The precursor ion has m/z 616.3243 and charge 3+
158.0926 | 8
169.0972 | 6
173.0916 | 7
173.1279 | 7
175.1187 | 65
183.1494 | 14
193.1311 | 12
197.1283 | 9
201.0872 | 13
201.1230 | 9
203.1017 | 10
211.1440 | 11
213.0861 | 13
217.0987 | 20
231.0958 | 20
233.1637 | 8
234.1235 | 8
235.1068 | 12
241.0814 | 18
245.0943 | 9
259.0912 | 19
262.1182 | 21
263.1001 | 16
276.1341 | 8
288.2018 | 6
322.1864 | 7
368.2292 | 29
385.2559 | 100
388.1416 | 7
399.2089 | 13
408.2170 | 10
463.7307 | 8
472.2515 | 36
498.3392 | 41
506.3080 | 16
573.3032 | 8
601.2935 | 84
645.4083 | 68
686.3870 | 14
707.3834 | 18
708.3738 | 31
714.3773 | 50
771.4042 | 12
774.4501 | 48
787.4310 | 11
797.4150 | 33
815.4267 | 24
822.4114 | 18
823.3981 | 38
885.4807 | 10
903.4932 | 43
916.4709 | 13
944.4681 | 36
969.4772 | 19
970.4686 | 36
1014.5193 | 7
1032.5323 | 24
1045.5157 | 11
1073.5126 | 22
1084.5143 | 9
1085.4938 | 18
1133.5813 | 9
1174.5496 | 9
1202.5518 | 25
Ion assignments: 175.1187 y1, 288.2018 y2, 385.2559 y3, 193.1311 y3++, 498.3392 y4, 645.4083 y5, 774.4501 y6, 903.4932 y7, 1032.5323 y8, 1133.5813 y9, 472.2515 b4, 601.2935 b5, 714.3773 b6, 815.4267 b7, 408.2170 b7++, 944.4681 b8, 1073.5126 b9, 1202.5518 b10, 158.0926 y1-NH3, 368.2292 y3-NH3, 885.4807 y7-H2O, 1014.5193 y8-H2O, 797.4150 b7-H2O, 399.2089 b7-H2O++, 463.7307 b8-H2O++, 686.3870 a6, 787.4310 a7, 916.4709 a8, 1045.5157 a9, 1174.5496 a10, 173.1279 internal LS-CO, 183.1494 internal LP-CO, 201.1230 internal LS, 203.1017 internal TE-CO, 211.1440 internal LP, 213.0861 internal TE-H2O, 231.0958 internal TE, 241.0814 internal EE-H2O, 259.0912 internal EE
Top hit: RLSDELTEEEFLPLR (prob. 99%)
Modified residues: none; Formula: C81H131N21O28; Theoretical neutral mass: 1845.9472 Da; Precursor mass error: +2.1 ppm; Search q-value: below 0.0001; Protein: Sulfite reductase, beta subunit (Hemoprotein with two 4Fe-4S domains) (cysI, Q1LJI7); Organism: Cupriavidus metallidurans; Stretches of unproven order: R1-D4
Likely interfering peptide: FNFDSNALFR (2+, m/z 615.80): 262.1182 b2, 322.1864 y2, 506.3080 y4, 707.3834 y6, 822.4114 y7, 969.4772 y8

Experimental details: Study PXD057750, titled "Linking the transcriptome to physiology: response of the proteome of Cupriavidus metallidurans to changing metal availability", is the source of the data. The specimen is from Cupriavidus metallidurans CH34. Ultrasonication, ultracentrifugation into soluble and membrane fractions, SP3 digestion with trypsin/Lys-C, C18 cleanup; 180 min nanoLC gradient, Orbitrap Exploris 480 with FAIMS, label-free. The sample: medium: Tris-buffered mineral salt medium with sodium gluconate. Proteins were subjected to digestion with trypsin. Acquired on Orbitrap Exploris 480 with HCD.